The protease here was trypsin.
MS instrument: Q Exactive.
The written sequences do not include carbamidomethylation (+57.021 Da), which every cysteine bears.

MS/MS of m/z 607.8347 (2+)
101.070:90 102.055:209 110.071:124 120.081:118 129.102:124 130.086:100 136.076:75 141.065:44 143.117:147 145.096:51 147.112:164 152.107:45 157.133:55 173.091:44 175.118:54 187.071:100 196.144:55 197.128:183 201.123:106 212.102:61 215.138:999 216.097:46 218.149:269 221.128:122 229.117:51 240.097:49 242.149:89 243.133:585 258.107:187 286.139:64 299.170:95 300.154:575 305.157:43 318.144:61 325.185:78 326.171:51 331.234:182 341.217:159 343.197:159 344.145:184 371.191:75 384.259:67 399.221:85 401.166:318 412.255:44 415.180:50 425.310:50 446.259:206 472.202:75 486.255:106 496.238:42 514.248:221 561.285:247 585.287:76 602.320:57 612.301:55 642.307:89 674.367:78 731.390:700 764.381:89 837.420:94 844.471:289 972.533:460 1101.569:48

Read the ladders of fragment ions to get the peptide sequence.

The precursor ion (m/z 607.8347, charge 2+) has a neutral mass of 1213.655 Da.

y fragments, read from the C-terminus, starting with one water and one proton (19.018):
y1 147.112: +128.094 = K
y2 218.149: +71.037 = A
y3 331.234: +113.085 = L/I
y4 446.259: +115.025 = D
y5 561.285: +115.026 = D
y6 674.367: +113.082 = L/I
y7 731.390: +57.023 = G
y8 844.471: +113.081 = L/I
y ion 972.533: +128.062 = a gap consistent with Q, or A + G
y ion 1101.569: +129.036 = E
Delta (MH+ - last y): 113.09 = L/I

The b ions, taken from the N-terminus, build up from a proton (1.007):
b2 243.133: +242.126 = a gap consistent with E + L/I, or K + N
b3 300.154: +57.021 = G
b4 371.191: +71.037 = A

Record: peptide LEGALGIDDIAK, matched; mass 1213.655 Da, calculated. Caveat: nothing in these steps tells L from I.

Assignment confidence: almost certain
Annotated peaks:
ion	m/z
imm. E	102.055
y1-H2O+	129.102
y1-NH3+	130.086
y1+	147.112
EG internal	187.071
y2-NH3+	201.123
a2+	215.138
y2+	218.149
ID internal	229.117
EGA-H2O internal	240.097
GAL internal	242.149
b2+	243.133
EGA internal	258.107
GID internal	286.139
GALG internal	299.170
b3+	300.154
y3+	331.234
a4+	343.197
IDD internal	344.145
b4+	371.191
LGID internal	399.221
GIDD internal	401.166
DDIA internal	415.180
y4+	446.259
y5+	561.285
y6+	674.367
y7+	731.390
y8+	844.471
y10+	972.533
y11+	1101.569